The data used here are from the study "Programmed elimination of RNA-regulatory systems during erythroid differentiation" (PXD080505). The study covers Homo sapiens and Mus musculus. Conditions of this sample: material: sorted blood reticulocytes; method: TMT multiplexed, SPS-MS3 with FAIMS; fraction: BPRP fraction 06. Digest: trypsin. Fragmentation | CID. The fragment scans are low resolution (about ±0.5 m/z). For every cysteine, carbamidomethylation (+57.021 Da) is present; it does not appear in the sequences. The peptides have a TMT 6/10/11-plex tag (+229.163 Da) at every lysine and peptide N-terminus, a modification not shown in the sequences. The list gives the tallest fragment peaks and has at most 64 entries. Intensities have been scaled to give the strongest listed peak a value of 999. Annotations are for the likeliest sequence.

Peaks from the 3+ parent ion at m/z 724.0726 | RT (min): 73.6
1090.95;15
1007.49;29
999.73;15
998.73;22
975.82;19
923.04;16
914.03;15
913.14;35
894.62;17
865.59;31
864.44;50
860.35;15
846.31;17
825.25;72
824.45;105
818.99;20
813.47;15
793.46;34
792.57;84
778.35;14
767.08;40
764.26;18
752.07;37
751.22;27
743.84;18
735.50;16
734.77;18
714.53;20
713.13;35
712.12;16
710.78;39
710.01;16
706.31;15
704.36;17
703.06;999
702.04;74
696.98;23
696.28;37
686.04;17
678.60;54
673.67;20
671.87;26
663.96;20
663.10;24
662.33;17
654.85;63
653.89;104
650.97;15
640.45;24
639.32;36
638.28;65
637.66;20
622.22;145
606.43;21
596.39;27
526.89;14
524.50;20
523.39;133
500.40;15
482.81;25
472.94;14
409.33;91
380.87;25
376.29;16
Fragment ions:
mz,ion
523.39,y2 +FK
638.28,y3 +D
864.44,y5 +LL
409.33,b3 2+ +DKD
482.81,b4 2+ +M(+15.99)
596.39,b6 2+ +VQ
653.89,b7 2+ +D
767.08,b9 2+ +LL
824.45,b10 2+ +D
524.50,y2 isotope
865.59,y5 isotope
Plausible peptides:
- DKDM(+15.99)VQDLLDFK - 0.99
Modified residues: oxidation on M4
Calculated mass: 2169.1960 Da
Explained intensity: 22%
Stretches of unproven order: D1-D3, V5-Q6, F11-K12